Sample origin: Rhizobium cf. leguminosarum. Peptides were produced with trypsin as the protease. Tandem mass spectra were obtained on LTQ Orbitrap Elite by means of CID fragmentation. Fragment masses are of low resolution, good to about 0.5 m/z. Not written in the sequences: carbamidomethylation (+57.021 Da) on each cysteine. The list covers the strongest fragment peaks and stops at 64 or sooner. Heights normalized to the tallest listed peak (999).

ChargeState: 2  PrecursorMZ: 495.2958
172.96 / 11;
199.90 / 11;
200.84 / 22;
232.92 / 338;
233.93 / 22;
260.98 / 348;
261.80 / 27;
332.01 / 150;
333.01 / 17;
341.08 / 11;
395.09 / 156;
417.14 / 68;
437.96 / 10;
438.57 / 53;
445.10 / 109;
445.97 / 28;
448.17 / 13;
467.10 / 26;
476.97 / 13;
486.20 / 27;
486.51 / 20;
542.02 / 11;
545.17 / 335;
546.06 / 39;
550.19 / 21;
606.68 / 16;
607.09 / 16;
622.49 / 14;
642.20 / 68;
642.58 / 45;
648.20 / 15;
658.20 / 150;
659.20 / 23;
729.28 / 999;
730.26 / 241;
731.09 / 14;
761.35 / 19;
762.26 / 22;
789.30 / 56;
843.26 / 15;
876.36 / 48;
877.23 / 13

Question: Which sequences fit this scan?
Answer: LFALPGMIK, probability 99%

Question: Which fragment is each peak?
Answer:
  232.92 a2
  260.98 b2
  332.01 b3
  417.14 a4
  438.57 y8++
  445.10 b4
  445.97 b4 M+1
  486.20 precursor-H2O++
  545.17 y5
  546.06 y5 M+1
  658.20 y6
  659.20 y6 M+1
  729.28 y7
  730.26 b7
  731.09 b7 M+1
  876.36 y8
  877.23 y8 M+1

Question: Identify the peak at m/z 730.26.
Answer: The identity of the m/z 730.26 peak is b7: the first 7 residues (LFALPGM), charge 1+.

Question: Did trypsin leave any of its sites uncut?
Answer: Zero.

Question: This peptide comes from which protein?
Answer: ATP synthase subunit delta (atpH, B5ZSP0, Rhizobium leguminosarum), residues 95 to 103 (other genes whose proteins hold it: 1).

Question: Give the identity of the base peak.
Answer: That's y7 at m/z 729.28, in other words the last 7 residues (ALPGMIK), charge 1+.